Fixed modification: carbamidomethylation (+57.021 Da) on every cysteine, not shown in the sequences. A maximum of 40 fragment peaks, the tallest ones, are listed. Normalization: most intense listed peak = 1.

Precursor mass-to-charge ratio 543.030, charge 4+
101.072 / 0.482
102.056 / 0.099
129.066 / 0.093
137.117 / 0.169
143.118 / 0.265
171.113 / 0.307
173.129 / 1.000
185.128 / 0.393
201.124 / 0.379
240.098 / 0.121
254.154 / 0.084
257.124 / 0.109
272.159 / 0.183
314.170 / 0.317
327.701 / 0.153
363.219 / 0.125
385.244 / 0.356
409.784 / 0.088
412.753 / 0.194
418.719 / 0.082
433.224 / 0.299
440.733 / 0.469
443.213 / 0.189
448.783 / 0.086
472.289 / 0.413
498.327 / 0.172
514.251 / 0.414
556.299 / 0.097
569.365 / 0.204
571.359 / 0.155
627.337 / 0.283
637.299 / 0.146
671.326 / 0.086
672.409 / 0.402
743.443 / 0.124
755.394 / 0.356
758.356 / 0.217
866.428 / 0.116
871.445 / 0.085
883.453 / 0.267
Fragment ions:
* 101.072 = imm(Q)
* 185.128 = y(1)
* 385.244 = y(3)
* 569.365 = y(5)
* 272.159 = y(2)
* 498.327 = y(4)
* 637.299 = b(11)++
* 102.056 = a(1)
Assignment: EAEK[Label:13C(6)15N(2)]LESEHPDQAQAILSR[Label:13C(6)15N(4)]
Assignment confidence: fairly confident
Alternatives: none close
Share of listed intensity explained: 21% | Protein: Spectrin beta chain, non-erythrocytic 1 (SPTBN1, Q01082) | Residues: 1018-1036 | Neutral mass: 2168.091 Da | Residues whose order the peaks leave open: E1-D11, Q12-Q14

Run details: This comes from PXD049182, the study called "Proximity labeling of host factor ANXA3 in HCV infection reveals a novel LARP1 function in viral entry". Sample details: organism: Homo sapiens; hepatitis C virus; strain: Huh7.5; material: cell lysate streptavidin pull-down; extract: biotinylated proteins, streptavidin enrichment, in-gel trypsin digest. Protease used: trypsin. The instrument in this experiment was Q Exactive; ions were fragmented by HCD.